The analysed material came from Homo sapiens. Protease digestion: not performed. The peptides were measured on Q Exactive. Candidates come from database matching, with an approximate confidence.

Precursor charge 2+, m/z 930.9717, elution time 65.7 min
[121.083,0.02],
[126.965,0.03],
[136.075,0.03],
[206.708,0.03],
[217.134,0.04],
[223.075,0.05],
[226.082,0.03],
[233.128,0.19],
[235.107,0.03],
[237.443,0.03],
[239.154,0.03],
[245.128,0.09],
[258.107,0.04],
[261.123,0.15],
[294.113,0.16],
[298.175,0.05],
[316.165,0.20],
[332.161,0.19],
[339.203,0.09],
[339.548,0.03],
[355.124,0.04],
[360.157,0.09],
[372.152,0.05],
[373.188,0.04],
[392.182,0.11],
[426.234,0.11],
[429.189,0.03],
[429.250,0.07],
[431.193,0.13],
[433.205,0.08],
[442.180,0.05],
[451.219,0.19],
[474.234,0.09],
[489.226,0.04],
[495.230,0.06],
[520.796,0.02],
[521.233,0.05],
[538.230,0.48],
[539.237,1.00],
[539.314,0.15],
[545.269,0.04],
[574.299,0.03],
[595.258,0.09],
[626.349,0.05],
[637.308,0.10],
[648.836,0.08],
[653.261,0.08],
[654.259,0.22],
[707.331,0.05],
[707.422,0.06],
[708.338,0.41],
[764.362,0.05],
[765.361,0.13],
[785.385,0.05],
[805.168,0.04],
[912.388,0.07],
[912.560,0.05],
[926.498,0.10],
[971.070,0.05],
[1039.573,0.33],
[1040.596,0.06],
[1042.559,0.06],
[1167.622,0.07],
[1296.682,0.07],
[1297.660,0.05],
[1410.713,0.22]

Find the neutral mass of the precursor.
Using (m/z − 1.00728) × 2, the mass is 1859.929 Da.

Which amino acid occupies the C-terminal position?
Threonine, symbol T.

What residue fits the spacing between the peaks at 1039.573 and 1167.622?
The residue mass of glutamine (Q) is 128.059, which matches the gap of 128.049.

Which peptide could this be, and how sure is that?
SPLQLSVSNLQENPYAT
Probability correct: 0.99

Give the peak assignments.
136.075 immonium Y, 298.175 b3, 332.161 internal-PYA, 339.203 internal-PLQ, 372.152 internal-QEN, 426.234 b4, 433.205 y4-H2O, 451.219 y4, 539.314 b5, 626.349 b6, 926.498 b9, 1039.573 b10, 1167.622 b11, 1296.682 b12, 1410.713 b13

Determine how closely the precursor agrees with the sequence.
The expected m/z is 930.9705, making the error +1.3 ppm.

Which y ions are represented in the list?
y4.

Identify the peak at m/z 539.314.
m/z 539.314 represents b5, namely the first 5 residues (SPLQL), charge 1+.

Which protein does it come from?
Protein CREG1 (CREG1, O75629), residues 108 to 124.